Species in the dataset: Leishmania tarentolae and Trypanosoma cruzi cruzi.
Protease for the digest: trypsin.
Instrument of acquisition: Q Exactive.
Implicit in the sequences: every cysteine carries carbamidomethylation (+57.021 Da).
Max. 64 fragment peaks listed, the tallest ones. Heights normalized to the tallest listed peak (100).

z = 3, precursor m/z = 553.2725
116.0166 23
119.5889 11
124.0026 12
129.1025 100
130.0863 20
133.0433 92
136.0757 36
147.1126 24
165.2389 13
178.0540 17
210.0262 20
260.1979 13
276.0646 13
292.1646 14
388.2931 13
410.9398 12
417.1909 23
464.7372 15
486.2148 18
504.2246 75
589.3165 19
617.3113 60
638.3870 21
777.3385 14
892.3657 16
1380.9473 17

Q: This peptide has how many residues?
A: Residues: 13.

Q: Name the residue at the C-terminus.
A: That is lysine (K).

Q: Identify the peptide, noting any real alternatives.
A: RMESLCDQSYKLK - 0.99

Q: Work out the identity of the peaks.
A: y1 (147.1126); y2 (260.1979); y3 (388.2931); y5 (638.3870); b3 (417.1909); b4 (504.2246); b5 (617.3113); b6 (777.3385); b7 (892.3657); y1-H2O (129.1025); y1-NH3 (130.0863); b4-H2O (486.2148); a5 (589.3165); internal-CD (276.0646); internal-YK (292.1646); imm C(cam) (133.0433); imm Y (136.0757)

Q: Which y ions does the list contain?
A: y1, y2, y3 and y5.

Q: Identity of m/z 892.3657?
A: m/z 892.3657 is identified as b7, representing the first 7 residues (RMESLCD), charge 1+.

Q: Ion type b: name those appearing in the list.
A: b3, b4, b5, b6 and b7.

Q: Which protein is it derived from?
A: pyruvate dehydrogenase (acetyl-transferring) (LtaPh_1813400, A0A640KF87, Leishmania tarentolae), residues 59 to 71 (not unique: other genes encoding it, 4).